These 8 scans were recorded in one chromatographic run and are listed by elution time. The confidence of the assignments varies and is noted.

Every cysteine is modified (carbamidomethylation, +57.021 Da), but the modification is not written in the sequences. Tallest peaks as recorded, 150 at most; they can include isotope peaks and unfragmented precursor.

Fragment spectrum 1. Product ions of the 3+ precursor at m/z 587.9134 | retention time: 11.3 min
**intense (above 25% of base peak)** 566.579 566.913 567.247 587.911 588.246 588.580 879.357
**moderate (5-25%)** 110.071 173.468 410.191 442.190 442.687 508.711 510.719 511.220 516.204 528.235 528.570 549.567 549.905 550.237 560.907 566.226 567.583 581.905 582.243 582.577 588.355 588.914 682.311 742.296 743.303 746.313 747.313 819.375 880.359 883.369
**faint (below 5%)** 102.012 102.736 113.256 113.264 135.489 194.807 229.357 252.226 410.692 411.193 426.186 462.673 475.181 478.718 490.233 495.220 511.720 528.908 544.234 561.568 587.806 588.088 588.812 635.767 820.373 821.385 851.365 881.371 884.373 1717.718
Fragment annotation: y4 475.181; y6 746.313; y7 883.369; y7^2+ 442.190; y8^2+ 510.719; y13^3+ 549.567; b4 516.204; b6 742.296; b7 879.357; b8^2+ 508.711; b9^2+ 566.226; y6-CH4SO 682.311; y7-CH4SO 819.375; y7-CH4SO^2+ 410.191; y8-CH4SO^2+ 478.718; b10-NH3^2+ 635.767; a7 851.365; p-CH4SO^3+ 566.579; p-H2O^3+ 581.905; p^3+ 587.911; H immonium 110.071; y7-CH4SO^2+ iso1 410.692; y7-CH4SO^2+ iso2 411.193; y7^2+ iso1 442.687; y8^2+ iso1 511.220; y8^2+ iso2 511.720; y13^3+ iso1 549.905; p-CH4SO^3+ iso1 566.913; p-CH4SO^3+ iso2 567.247; p-CH4SO^3+ iso3 567.583; p-H2O^3+ iso1 582.243; p-H2O^3+ iso2 582.577; p^3+ iso1 588.246; p^3+ iso2 588.580; p^3+ iso3 588.914; b6 iso1 743.303; y6 iso1 747.313; y7-CH4SO iso1 820.373; b7 iso1 880.359; y7 iso1 884.373
Interpretation: DDREPEHHDRPPM[+15.9949]D (90%)
PTMs: oxidation on M13; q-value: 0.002; Cleavage: one end was not made by the enzyme

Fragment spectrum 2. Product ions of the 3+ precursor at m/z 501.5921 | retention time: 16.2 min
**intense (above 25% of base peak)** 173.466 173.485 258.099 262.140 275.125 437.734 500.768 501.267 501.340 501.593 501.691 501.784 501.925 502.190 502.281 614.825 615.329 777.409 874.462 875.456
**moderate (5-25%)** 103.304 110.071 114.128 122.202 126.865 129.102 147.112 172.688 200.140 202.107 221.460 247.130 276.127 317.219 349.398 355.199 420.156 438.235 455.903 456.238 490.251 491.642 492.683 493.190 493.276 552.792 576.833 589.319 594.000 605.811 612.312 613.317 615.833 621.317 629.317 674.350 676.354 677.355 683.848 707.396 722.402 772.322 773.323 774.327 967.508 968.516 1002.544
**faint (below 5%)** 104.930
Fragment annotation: y1 147.112; y2 262.140; y4 490.251; y5 589.319; y6 676.354; y7 777.409; y8 874.462; y8^2+ 437.734; y9 1002.544; y11^2+ 614.825; y12^3+ 455.903; b2 275.125; b5 629.317; b11^2+ 621.317; y1-H2O 129.102; y12-H2O^2+ 674.350; b11-H2O^2+ 612.312; a2 247.130; p^3+ 501.593; int. PEK 355.199; int. PTSVLD 613.317; H immonium 110.071; b2 iso1 276.127; y8^2+ iso1 438.235; y12^3+ iso1 456.238; p^3+ iso1 501.925; y11^2+ iso1 615.329; y11^2+ iso2 615.833; y6 iso1 677.355
Interpretation: HHPEKPTSVLDDK (99%)
PTMs: none; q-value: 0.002; Cleavage: one end was not made by the enzyme

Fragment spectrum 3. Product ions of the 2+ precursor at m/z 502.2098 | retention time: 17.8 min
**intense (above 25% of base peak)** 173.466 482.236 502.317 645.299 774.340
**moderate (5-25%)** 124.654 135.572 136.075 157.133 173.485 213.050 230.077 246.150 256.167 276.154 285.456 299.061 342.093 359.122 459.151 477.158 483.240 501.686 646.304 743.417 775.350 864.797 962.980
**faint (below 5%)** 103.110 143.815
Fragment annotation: y4 482.236; y5 645.299; y6 774.340; b2 230.077; b3 359.122; b2-NH3 213.050; b3-NH3 342.093; Y immonium 136.075; y4 iso1 483.240; y5 iso1 646.304; y6 iso1 775.350
Interpretation: DNEYGYSR (75%)

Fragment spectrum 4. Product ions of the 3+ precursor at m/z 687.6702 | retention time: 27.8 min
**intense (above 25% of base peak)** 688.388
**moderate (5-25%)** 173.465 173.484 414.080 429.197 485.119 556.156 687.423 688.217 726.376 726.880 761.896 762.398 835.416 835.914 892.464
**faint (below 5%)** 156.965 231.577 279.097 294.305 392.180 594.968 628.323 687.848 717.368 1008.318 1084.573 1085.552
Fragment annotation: y10 1084.573; y12^2+ 628.323; y14^2+ 726.376; y15^2+ 761.896; y16^2+ 835.416; b2 279.097; b3 392.180; y14-H2O^2+ 717.368; y14^2+ iso1 726.880; y15^2+ iso1 762.398; y16^2+ iso1 835.914
Interpretation: DYLM[+15.9949]APVGNPEGADKPN[+0.9840]KK (60%); DYLM[+15.9949]APVGN[+0.9840]PEGADKPNKK (5%)
The site of the modification is ambiguous.

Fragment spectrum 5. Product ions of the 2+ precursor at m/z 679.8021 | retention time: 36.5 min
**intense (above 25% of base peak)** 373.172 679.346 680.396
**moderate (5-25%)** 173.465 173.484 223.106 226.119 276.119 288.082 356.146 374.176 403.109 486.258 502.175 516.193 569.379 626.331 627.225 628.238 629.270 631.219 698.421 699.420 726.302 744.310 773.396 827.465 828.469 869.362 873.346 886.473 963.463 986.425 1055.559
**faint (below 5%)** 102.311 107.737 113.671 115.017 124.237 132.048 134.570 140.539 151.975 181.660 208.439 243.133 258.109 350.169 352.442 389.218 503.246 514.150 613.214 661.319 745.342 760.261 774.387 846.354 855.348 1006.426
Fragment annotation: y2 276.119; y3 373.172; y4 486.258; b2 243.133; b7 744.310; b8 873.346; b9 986.425; y2-H2O 258.109; y3-NH3 356.146; b6-H2O 627.225; b7-H2O 726.302; b8-H2O 855.348; int. PQ 226.119; int. DN[+0.9840]G 288.082; int. DN[+0.9840]GD 403.109; y3 iso1 374.176
Interpretation: EIDN[+0.9840]GDVEIPQE (80%)

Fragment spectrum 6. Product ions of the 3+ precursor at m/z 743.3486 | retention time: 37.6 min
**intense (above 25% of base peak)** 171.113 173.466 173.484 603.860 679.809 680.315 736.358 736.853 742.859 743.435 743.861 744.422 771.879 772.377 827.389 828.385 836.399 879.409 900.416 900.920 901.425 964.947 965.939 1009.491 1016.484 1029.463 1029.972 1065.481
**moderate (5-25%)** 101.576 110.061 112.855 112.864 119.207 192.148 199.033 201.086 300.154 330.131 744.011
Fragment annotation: y9 879.409; y10 1016.484; y13^2+ 679.809; y14^2+ 736.358; y15^2+ 771.879; y17^2+ 900.416; y18^2+ 964.947; y19^2+ 1029.463; b2 171.113; b3 300.154; y16-NH3^2+ 827.389; int. AEE 330.131; y13^2+ iso1 680.315; y14^2+ iso1 736.853; y15^2+ iso1 772.377; y17^2+ iso1 900.920; y17^2+ iso2 901.425; y19^2+ iso1 1029.972
Interpretation: VAEEEQALDNLHSATDAASEK (40%)

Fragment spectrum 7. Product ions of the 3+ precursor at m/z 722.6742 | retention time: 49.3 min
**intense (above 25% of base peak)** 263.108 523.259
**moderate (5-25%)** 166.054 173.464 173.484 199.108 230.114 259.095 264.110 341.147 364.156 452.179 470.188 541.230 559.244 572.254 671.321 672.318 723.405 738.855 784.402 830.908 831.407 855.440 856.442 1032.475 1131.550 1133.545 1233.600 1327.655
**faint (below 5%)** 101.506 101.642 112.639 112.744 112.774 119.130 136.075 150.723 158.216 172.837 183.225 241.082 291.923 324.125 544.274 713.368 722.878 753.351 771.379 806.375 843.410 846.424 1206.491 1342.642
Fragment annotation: y1 166.054; y2 263.108; y3 364.156; b2 259.095; b5 559.244; b6 672.318; b7 771.379; b12 1342.642; y2-CH4SO 199.108; y7-H2O 806.375; y13-H2O^2+ 738.855; y15-H2O^2+ 830.908; b2-H2O 241.082; b4-H2O 470.188; b5-H2O 541.230; b15-H2O^2+ 843.410; int. TQ 230.114; Y immonium 136.075; y2 iso1 264.110; y15-H2O^2+ iso1 831.407
Interpretation: EETQALVDATHFPTYVTPM[+15.9949] (90%)
PTMs: oxidation on M19; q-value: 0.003; Cleavage: one end was not made by the enzyme

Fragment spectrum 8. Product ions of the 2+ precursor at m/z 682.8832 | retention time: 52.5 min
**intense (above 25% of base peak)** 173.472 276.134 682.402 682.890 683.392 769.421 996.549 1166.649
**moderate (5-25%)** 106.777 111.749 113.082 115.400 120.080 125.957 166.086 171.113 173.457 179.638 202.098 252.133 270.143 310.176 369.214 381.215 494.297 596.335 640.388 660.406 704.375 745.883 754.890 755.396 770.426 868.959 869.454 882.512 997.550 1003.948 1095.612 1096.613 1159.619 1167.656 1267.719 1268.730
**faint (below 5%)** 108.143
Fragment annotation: y2 310.176; y3 381.215; y4 494.297; y6 769.421; y7 882.512; y8 996.549; y9 1095.612; y10 1166.649; y11 1267.719; b3 270.143; b4 369.214; b6 596.335; b3-H2O 252.133; a2 171.113; int. FQ 276.134; F immonium 120.080; y6 iso1 770.426; y8 iso1 997.550; y9 iso1 1096.613; y10 iso1 1167.656; y11 iso1 1268.730
Interpretation: PTAVNLFQIAYK (99%)
PTMs: none; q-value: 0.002

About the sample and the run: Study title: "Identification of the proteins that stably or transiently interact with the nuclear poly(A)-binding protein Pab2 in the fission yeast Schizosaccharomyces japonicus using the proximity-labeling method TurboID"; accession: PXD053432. organism=Schizosaccharomyces japonicus. Recorded for this sample: material: vegetative cells; genotype: parental strain (untagged); treatment: no bait (parental control); extract: streptavidin enrichment of biotinylated proteins. Proteins were digested with trypsin. Instrument: Orbitrap Fusion, HCD.